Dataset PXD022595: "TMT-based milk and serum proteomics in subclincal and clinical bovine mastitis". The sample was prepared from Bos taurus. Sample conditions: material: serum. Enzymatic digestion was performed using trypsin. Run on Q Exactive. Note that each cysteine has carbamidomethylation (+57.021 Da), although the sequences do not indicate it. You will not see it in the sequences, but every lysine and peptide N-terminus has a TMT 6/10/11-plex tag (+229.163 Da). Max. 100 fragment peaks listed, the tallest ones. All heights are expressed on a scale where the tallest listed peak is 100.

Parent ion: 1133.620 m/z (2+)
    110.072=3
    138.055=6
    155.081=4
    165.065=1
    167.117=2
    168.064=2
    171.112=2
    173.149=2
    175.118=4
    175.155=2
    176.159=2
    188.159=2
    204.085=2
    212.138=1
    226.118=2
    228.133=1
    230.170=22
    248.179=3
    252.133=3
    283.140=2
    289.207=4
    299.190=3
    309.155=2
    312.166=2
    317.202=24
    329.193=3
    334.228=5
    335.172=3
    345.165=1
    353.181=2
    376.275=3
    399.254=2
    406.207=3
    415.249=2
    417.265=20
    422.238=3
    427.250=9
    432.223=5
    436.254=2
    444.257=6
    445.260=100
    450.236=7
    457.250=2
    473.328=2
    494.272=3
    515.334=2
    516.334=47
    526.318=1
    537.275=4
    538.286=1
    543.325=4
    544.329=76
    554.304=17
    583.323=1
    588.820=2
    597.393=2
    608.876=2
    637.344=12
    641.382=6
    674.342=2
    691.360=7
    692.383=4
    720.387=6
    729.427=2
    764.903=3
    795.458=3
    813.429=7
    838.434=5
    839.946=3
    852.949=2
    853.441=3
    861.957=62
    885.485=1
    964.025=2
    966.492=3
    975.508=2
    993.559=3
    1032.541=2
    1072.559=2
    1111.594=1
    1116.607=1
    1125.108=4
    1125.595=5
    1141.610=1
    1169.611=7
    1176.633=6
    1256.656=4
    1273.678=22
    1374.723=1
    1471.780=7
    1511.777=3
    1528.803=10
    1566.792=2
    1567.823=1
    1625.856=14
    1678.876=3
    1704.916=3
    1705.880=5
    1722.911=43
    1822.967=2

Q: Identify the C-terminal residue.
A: Arginine, written R.

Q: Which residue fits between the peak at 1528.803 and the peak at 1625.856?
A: Observed difference: 97.053. Matching residue: proline (P). Residue mass: 97.053.

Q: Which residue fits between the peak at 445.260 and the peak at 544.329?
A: Observed difference: 99.069. Matching residue: valine (V). Residue mass: 99.068.

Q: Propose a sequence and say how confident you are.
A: SQVPPGPTPPLQFHPQGPR (99%)

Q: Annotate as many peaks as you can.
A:
mz,ion
110.07,H immonium
155.08,internal PG
175.12,y1
226.12,internal PQ
228.13,internal QV
230.17,cleaved tag
252.13,internal PPG
283.14,internal PQG
289.21,a1
312.17,y3-NH3
317.20,b1
329.19,y3
353.18,internal PGPT
417.27,a2
422.24,internal QVPP
427.25,b2-H2O
436.25,internal PPLQ
445.26,b2
450.24,internal PPGPT
457.25,y4
516.33,a3
526.32,b3-H2O
537.28,y5-NH3
544.33,b3
554.30,y5
583.32,internal PPLQF
588.82,y10^2+
637.34,y11^2+
641.38,b4
674.34,y6-NH3
691.36,y6
720.39,internal PPLQFH
764.90,y14^2+
795.46,b6
813.43,y15^2+
838.43,y7
852.95,y16-H2O^2+
853.44,y16-NH3^2+
861.96,y16^2+
966.49,y8
975.51,y18^2+
993.56,b8
1125.11,precursor-NH3^2+
1176.63,y10
1256.66,y11-NH3
1273.68,y11
1374.72,y12
1471.78,y13
1511.78,y14-NH3
1528.80,y14
1625.86,y15
1704.92,y16-H2O
1705.88,y16-NH3
1722.91,y16

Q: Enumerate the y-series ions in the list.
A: y1, y3, y4, y5, y6, y7, y8, y10, y11, y12, y13, y14, y15, y16 and y18.